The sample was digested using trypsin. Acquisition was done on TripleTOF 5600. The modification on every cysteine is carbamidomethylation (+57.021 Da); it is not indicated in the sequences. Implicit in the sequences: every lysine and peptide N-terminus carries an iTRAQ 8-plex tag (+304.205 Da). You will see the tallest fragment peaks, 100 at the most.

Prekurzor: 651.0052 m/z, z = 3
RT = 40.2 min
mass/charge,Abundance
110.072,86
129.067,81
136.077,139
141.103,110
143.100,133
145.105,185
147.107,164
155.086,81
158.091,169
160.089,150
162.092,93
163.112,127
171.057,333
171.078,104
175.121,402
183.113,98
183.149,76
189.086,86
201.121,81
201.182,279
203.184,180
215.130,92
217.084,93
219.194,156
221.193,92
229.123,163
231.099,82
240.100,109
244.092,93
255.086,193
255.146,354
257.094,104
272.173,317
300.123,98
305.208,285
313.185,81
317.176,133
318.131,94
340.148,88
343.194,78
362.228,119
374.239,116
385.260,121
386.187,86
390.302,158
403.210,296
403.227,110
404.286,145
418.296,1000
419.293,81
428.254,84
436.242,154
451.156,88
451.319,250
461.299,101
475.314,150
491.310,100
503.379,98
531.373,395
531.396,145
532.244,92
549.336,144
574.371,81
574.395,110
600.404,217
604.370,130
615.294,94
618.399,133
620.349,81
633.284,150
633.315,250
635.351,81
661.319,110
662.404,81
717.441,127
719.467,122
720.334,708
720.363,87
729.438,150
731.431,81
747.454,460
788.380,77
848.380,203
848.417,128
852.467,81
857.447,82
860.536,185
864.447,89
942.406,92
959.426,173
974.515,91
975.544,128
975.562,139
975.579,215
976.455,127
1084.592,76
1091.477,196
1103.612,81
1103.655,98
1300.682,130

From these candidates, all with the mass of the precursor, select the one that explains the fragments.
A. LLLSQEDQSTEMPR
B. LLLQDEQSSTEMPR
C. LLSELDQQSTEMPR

The answer is C, LLSELDQQSTEMPR. Ion types: b and y; matched: 10 for A, 8 for B and 15 for C.

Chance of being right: 0.99
Matched peaks:
158.091,y1-NH3
171.078,internal ST-H2O
175.121,y1
183.113,internal LS-H2O
189.086,internal ST
201.121,internal LS
231.099,internal TE
244.092,internal DQ
255.146,y2-NH3
272.173,y2
318.131,internal STE
386.187,y3-NH3
390.302,a1
403.210,y3
418.296,b1
503.379,a2
531.373,b2
532.244,y4
600.404,b3-H2O
615.294,y5-H2O
633.315,y5
720.334,y6
729.438,b4-H2O
747.454,b4
848.380,y7
860.536,b5
959.426,y8-NH3
975.562,b6
976.455,y8
1091.477,y9
1103.612,b7
1300.682,b9-H2O